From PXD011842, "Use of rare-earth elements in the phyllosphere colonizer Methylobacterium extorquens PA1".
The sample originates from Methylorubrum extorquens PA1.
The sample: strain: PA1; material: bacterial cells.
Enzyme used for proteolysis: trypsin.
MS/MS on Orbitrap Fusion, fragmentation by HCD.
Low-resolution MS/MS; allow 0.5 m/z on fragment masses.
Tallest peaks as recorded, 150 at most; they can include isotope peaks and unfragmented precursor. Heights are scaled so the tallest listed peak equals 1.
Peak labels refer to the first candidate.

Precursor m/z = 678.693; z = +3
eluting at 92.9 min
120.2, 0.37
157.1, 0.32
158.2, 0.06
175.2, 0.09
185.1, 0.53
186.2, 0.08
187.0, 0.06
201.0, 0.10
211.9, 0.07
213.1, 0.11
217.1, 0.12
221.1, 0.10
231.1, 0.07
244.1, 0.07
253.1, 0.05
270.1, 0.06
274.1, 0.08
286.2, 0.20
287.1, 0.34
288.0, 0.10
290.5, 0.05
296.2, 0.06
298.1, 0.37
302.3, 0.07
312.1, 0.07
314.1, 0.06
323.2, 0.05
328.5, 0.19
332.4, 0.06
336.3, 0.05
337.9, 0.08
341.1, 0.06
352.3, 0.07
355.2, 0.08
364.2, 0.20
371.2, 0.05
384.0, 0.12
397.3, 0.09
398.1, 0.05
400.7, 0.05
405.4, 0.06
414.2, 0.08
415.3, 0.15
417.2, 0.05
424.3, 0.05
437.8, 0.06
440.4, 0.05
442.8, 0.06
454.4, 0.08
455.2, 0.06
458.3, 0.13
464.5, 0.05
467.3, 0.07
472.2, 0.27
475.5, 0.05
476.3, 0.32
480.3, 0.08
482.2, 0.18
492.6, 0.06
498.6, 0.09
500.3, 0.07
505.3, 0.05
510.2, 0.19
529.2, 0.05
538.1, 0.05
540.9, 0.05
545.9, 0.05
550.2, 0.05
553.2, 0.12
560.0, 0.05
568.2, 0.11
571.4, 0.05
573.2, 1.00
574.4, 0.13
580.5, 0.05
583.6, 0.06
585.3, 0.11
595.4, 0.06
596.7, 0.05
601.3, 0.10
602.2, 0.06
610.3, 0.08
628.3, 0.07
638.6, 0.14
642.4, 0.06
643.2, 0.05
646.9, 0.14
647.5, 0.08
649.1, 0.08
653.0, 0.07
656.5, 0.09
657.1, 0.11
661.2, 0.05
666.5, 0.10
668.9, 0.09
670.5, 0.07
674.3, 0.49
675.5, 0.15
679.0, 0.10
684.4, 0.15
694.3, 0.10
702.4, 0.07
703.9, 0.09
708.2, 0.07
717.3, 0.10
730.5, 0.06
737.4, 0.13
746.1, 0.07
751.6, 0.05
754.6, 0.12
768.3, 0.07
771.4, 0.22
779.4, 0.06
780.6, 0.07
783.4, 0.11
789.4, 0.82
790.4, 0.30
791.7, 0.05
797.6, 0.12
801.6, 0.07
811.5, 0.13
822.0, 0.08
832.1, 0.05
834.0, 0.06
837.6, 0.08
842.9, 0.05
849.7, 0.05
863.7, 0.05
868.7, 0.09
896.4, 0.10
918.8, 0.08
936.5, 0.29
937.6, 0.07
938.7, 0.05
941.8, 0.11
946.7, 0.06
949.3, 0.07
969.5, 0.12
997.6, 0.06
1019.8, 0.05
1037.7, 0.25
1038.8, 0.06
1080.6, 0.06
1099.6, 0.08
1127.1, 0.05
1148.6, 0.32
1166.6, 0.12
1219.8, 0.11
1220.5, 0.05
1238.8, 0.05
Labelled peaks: 175.2 y1 +R; 274.1 y2 +V; 476.3 y4 +AM; 573.2 y5 +P; 287.1 y5^2; 674.3 y6 +T; 337.9 y6^2; 789.4 y7 +D; 936.5 y8 +F; 1037.7 y9 +T; 1166.6 y10 +E; 185.1 b2 +LA; 298.1 b3 +I; 397.3 b4 +V; 454.4 b5 +G; 684.4 b7 +ET; 797.6 b8 +L; 868.7 b9 +A; 997.6 b10 +E; 458.3 y4-H2O; 666.5 b7-H2O; 157.1 a2 or y1-H2O; 120.2 imm F; 574.4 y5+i; 790.4 y7+i; 937.6 y8+i; 1038.8 y9+i
Best candidate: LAIVGETLAETFDTPAMVR (prob. 0.99)
Elemental formula: C90H148N22O29S
Share of listed intensity explained: 40%
Bonds covered: 15 of 18
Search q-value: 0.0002
From protein: Toluene tolerance protein (BK022_15505, A0A1S1P7T9)
Species: Methylorubrum extorquens
Observed mass: 2033.057 Da